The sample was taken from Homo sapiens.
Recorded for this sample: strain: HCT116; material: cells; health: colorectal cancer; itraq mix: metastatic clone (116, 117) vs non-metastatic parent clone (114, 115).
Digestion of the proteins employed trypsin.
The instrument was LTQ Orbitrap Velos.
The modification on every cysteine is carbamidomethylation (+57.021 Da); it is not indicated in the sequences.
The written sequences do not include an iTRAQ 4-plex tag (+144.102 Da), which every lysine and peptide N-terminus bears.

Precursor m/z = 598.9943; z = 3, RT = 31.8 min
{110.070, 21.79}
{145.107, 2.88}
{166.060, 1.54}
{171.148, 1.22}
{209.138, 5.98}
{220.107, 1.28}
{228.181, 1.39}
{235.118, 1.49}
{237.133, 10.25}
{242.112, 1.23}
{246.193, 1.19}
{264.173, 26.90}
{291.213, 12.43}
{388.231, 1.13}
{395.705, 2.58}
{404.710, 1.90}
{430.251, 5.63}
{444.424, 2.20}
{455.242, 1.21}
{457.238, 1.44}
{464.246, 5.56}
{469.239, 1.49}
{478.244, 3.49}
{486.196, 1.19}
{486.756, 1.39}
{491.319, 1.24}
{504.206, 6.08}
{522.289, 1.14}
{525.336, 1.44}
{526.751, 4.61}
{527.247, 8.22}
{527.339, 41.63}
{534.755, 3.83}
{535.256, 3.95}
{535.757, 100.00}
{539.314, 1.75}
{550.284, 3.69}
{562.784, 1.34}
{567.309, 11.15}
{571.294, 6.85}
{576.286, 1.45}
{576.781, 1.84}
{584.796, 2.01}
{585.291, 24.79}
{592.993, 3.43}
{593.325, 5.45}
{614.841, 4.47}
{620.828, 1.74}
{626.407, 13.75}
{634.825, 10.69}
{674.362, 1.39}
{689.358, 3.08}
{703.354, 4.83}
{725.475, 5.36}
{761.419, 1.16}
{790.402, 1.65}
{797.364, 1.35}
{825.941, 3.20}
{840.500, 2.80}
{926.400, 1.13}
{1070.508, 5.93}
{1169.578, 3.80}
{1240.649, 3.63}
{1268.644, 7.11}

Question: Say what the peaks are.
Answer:
291.213,y1 +K
527.339,y3 +HV
264.173,y3^2
626.407,y4 +V
725.475,y5 +V
840.500,y6 +D
614.841,y10^2
761.419,y12^2 +RH
430.251,b2 +ER
567.309,b3 +H
404.710,b6^2 +PGS
478.244,b7^2 +F
1070.508,b8 +D
535.757,b8^2
1169.578,b9 +V
585.291,b9^2
1268.644,b10 +V
634.825,b10^2
703.354,b11^2 +H
674.362,y11-18^2
550.284,b3-17
790.402,b6-18
395.705,b6-18^2
469.239,b7-18^2
526.751,b8-18^2
527.247,b8-17^2
576.286,b9-18^2
576.781,b9-17^2
539.314,a3
1240.649,a10
592.993,parent-18^3
593.325,parent-17^3
209.138,int VH-28
235.118,int HP
237.133,int VH
242.112,int PGS
504.206,int PGSFD
110.070,immonium H
145.107,tag ion

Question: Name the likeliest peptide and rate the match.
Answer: ERHPGSFDVVHVK
Chance of being right: 90%

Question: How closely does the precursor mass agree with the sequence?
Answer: Against the calculated m/z of 599.0000, the error is -9.4 ppm.